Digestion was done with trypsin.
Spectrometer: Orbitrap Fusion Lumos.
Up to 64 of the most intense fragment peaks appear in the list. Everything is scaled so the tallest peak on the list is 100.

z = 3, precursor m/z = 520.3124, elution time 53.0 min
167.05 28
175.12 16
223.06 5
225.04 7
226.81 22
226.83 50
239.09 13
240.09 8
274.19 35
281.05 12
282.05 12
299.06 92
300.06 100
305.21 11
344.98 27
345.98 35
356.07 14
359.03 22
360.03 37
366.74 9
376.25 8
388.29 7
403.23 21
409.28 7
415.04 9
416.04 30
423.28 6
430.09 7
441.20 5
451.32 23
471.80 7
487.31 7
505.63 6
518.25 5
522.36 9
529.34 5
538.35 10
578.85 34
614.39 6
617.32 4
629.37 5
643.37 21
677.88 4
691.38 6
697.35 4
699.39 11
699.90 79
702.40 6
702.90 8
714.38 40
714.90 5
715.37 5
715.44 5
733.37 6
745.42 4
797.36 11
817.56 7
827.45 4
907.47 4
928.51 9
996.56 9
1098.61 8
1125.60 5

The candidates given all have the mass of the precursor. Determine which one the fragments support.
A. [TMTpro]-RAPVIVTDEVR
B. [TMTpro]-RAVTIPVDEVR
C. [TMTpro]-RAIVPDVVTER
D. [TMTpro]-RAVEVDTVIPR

Choose B, [TMTpro]-RAVTIPVDEVR. Series b and y, matched ions: 7 for A, 14 for B, 2 for C and 3 for D.

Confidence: 0.99
Peak assignments:
* 175.12 = y1
* 274.19 = y2
* 305.21 = tag ion
* 366.74 = b4^2
* 403.23 = y3
* 423.28 = b5^2
* 441.20 = internal-PVDE
* 471.80 = b6^2
* 518.25 = y4
* 578.85 = b8^2
* 614.39 = b3-NH3
* 617.32 = y5
* 643.37 = b9^2
* 697.35 = y6-NH3
* 714.38 = y6
* 715.44 = b4-NH3
* 827.45 = y7
* 928.51 = y8
* 1098.61 = y10